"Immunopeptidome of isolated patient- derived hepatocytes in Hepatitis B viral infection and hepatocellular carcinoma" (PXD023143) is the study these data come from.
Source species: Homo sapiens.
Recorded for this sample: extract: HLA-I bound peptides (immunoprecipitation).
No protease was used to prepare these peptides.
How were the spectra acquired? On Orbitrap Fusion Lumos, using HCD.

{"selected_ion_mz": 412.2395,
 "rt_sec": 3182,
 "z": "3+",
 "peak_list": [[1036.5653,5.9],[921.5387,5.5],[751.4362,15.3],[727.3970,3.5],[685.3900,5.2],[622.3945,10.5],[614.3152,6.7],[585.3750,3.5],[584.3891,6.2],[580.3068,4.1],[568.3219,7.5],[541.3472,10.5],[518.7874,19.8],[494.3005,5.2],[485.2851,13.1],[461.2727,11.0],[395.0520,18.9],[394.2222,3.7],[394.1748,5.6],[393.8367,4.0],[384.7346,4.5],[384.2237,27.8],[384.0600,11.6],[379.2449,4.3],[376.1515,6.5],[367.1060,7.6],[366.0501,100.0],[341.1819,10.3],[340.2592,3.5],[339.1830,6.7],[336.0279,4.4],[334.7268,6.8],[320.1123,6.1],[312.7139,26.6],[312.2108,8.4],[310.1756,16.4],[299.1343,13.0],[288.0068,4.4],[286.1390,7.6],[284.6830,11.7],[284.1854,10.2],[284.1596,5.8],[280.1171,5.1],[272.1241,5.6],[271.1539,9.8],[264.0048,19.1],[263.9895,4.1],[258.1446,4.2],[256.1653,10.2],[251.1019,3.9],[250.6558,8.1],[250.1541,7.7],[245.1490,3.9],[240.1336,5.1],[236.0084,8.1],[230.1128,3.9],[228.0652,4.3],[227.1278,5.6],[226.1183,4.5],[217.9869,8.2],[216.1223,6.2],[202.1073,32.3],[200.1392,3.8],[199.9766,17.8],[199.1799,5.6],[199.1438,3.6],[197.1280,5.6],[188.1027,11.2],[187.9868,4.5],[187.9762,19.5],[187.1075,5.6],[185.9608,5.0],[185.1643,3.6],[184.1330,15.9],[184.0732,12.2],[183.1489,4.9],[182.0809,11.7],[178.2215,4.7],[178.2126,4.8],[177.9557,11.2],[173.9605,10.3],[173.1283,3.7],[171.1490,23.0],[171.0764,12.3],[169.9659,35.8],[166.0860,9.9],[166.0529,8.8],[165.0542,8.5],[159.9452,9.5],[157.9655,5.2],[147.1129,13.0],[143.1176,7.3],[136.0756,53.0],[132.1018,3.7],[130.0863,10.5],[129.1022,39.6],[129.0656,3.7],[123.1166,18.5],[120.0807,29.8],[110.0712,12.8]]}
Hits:
- VVDGLEKAIYK, probability 99%
Chemical formula: C57H95N13O17
Precursor error: -0.2 ppm
Backbone bonds with an ion: 8 of 10
Precursor neutral mass: 1233.697 Da
Residues whose order the peaks leave open: G4-L5, A8-I9
Assignments: 147.1129 (y1) | 310.1756 (y2) | 494.3005 (y4) | 622.3945 (y5) | 751.4362 (y6) | 921.5387 (y8) | 461.2727 (y8^2) | 1036.5653 (y9) | 518.7874 (y9^2) | 568.3219 (y10^2) | 199.1438 (b2) | 129.1022 (y1-H2O) | 130.0863 (y1-NH3) | 171.1490 (a2) | 136.0756 (Imm-Y)